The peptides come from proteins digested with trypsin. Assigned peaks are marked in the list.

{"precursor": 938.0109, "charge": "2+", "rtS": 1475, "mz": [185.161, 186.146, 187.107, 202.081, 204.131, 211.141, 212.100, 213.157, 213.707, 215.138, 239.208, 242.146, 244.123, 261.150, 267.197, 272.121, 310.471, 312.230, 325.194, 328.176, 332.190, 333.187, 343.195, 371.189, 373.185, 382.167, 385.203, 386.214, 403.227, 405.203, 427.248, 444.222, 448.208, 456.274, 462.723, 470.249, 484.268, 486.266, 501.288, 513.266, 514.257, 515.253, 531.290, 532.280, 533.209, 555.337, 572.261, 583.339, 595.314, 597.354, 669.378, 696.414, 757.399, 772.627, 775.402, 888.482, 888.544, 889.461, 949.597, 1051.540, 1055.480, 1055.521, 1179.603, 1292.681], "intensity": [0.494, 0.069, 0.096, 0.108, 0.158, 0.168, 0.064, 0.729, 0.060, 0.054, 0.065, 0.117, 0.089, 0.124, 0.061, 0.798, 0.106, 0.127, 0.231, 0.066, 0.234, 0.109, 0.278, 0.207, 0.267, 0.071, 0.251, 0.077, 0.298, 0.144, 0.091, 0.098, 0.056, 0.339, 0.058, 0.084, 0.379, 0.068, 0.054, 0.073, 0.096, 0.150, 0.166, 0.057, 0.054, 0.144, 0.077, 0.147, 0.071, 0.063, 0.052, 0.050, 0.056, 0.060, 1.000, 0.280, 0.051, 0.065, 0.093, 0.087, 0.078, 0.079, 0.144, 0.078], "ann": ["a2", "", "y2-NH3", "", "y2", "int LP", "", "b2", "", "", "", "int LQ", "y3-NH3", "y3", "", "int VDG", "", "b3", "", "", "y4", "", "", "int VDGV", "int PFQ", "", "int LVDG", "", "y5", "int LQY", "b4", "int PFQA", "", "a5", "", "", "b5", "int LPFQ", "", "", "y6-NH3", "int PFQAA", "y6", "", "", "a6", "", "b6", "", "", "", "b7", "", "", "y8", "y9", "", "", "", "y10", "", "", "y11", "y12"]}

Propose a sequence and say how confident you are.
#1 VLVDGVLQYLPFQAAGGK (confidence 99%)